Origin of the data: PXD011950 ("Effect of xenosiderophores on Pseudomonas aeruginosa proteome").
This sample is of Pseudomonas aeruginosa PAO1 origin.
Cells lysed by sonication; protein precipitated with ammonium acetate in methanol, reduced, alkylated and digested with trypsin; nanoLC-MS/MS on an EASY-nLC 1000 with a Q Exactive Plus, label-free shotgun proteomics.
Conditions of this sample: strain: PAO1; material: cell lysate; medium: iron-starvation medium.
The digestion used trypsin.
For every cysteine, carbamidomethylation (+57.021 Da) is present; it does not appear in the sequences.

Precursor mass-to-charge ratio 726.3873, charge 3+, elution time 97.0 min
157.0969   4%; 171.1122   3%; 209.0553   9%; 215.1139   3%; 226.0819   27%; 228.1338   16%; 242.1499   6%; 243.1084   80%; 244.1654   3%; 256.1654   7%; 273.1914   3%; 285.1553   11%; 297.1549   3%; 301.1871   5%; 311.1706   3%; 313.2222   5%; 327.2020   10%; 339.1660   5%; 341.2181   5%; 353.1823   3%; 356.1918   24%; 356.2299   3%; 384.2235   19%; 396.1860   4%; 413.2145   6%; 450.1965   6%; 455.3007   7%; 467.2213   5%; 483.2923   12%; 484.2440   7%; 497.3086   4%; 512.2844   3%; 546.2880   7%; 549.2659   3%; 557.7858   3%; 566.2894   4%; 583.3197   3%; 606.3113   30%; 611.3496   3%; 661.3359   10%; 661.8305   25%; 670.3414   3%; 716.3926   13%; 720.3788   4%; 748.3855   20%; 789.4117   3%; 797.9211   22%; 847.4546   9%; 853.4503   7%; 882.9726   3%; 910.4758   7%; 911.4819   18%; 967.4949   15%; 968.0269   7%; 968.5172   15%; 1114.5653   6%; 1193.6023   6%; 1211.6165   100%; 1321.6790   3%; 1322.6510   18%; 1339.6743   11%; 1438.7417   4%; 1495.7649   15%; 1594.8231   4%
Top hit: NQIGAVVGVQPFGGHGLSGTGPK
Probability: 99%
Other candidates: none found
Chemical formula: C96H153N29O29 | Calculated monoisotopic mass: 2176.1389 Da | Mass error: +0.5 ppm | Intensity explained: 87% | Precursor neutral mass: 2176.140 Da | Residues whose order the peaks leave open: N1-Q2, G16-L17, S18-T20, P22-K23
Peak assignments: y13 = 1211.6165, b2 = 243.1084, y13(2+) = 606.3113, b2-NH3 = 226.0819, y14-NH3(2+) = 661.8305, b3 = 356.1918, y17(2+) = 797.9211, y16(2+) = 748.3855, y4-H2O = 384.2235, y20(2+) = 911.4819, y14-NH3 = 1322.6510, int. VQ = 228.1338, y16 = 1495.7649, y11 = 967.4949, y8 = 716.3926, int. GVQ = 285.1553, y14 = 1339.6743, y14-H2O(2+) = 661.3359, int. GAVV = 327.2020, y18(2+) = 847.4546, y10 = 910.4758, int. VVG = 256.1654, y9 = 853.4503, y6 = 546.2880, y21(2+) = 968.0269, int. QI = 242.1499, y12 = 1114.5653, y13-H2O = 1193.6023, b4 = 413.2145, int. IGAV = 341.2181, y3 = 301.1871, b3-NH3 = 339.1660, b5-NH3 = 467.2213, y17 = 1594.8231, int. VG = 157.0969, b4-NH3 = 396.1860, b6-NH3 = 566.2894, y15 = 1438.7417, precursor-H2O(3+) = 720.3788, y14(2+) = 670.3414, a2 = 215.1139, y2 = 244.1654, b6 = 583.3197, y12(2+) = 557.7858, int. IG = 171.1122, y17-NH3(2+) = 789.4117, y19(2+) = 882.9726